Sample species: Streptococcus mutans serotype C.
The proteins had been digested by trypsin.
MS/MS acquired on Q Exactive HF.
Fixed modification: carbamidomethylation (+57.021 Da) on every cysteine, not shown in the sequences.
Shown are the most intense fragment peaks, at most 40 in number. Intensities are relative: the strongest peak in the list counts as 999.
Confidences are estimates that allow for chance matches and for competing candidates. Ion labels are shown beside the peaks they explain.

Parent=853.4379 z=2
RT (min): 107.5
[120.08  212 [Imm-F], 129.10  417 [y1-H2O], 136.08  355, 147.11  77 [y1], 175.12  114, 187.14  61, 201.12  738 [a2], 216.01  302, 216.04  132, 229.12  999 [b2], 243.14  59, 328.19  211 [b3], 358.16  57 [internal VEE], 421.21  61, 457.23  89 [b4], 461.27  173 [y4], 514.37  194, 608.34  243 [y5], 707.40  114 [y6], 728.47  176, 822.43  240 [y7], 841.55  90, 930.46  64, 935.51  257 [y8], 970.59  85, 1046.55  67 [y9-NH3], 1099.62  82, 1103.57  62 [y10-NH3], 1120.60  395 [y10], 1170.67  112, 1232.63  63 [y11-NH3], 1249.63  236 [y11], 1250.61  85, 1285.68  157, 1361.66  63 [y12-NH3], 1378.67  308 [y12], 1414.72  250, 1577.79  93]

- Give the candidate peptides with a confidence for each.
  * DLVEEGQLDVFNSLK [99%]

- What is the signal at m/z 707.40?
  m/z 707.40 is due to y6, that is, the last 6 residues (VFNSLK), charge 1+.

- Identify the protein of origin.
  Septation ring formation regulator EzrA (ezrA, Q8DTQ3), residues 396 to 410.

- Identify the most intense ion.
  m/z 229.12 represents b2, namely the first 2 residues (DL), charge 1+.